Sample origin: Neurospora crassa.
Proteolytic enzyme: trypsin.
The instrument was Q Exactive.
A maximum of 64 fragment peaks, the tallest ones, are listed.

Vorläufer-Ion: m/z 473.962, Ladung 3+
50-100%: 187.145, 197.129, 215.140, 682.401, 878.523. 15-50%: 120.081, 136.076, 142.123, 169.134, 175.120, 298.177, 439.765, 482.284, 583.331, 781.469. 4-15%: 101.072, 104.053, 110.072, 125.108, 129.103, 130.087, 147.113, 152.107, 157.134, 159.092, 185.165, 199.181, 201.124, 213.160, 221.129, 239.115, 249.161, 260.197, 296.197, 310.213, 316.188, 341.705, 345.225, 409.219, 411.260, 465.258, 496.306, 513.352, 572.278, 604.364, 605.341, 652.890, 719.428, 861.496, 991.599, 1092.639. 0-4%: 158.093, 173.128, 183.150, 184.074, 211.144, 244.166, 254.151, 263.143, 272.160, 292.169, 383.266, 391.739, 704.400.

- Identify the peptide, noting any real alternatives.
  ITLTLPVVTHAVR
Est. probability: 99%

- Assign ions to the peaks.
  110.072: imm H
158.093: y1-NH3
173.128: VT-CO internal
175.120: y1
183.150: LP-CO internal
187.145: a2
197.129: b2-H2O
201.124: VT internal
211.144: LP internal
215.140: b2
239.115: TH internal
292.169: y5++
296.197: PVV internal
298.177: TLT-H2O internal
310.213: b3-H2O
316.188: TLT internal
341.705: y6++
345.225: y3
409.219: VTHA internal
411.260: b4-H2O
439.765: y8++
465.258: y4-NH3
482.284: y4
496.306: y9++
583.331: y5
605.341: PVVTHA internal
682.401: y6
781.469: y7
861.496: y8-NH3
878.523: y8
991.599: y9